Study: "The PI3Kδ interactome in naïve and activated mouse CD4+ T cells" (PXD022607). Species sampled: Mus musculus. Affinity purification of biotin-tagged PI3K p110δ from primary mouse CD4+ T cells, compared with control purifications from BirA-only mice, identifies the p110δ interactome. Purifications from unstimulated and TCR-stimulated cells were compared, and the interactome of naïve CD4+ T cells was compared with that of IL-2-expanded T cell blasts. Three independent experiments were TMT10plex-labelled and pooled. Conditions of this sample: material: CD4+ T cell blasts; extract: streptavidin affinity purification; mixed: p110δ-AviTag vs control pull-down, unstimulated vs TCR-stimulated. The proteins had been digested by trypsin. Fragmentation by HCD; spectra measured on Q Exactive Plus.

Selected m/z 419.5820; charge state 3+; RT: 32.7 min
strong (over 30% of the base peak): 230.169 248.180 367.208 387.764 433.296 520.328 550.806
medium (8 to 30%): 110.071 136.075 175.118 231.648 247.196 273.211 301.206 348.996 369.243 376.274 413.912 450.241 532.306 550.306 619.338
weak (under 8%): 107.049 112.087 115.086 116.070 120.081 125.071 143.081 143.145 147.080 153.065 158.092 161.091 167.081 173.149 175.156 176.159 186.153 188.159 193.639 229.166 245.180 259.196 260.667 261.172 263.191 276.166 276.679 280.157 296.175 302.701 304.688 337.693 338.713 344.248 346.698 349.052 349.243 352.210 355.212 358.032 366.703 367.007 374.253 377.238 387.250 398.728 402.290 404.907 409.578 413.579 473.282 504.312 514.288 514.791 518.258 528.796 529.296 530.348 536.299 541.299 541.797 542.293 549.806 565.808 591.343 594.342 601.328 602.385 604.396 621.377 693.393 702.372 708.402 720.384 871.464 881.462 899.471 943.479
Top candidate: (tmt)-RYSTSGK(tmt) (0.99)
Mods: a TMT 6/10/11-plex tag on the N-terminus and a TMT 6/10/11-plex tag on K7
Precursor mass error: -3.9 ppm
Intensity explained: 30%
Backbone bonds with an ion: 6 of 6
Taxon: Mus musculus
Measured neutral mass: 1255.724 Da
Order not shown by the fragments: none
Peak annotations:
112.087	imm. R-NH3
136.075	imm. Y
193.639	b1^2+
230.169	cleaved tag
260.667	y3^2+
376.274	y1
413.579	p-H2O^3+
433.296	y2
520.328	y3
532.306	b2-NH3
619.338	b3-NH3
621.377	y4
708.402	y5
720.384	b4-NH3
871.464	y6
881.462	b6